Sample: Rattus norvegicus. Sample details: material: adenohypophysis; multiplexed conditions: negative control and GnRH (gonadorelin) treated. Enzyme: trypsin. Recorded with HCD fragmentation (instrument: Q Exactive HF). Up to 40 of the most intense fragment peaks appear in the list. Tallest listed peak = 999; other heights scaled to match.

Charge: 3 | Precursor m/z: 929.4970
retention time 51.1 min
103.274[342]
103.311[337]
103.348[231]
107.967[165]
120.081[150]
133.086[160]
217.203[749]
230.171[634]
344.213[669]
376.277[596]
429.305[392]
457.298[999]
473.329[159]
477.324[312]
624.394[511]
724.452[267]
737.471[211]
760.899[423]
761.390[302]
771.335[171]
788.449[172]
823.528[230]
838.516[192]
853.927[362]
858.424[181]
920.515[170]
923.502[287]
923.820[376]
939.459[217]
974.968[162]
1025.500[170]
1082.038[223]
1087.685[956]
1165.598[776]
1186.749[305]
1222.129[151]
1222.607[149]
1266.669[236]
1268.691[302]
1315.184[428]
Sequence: no reliable match
Measured neutral mass: 2785.469 Da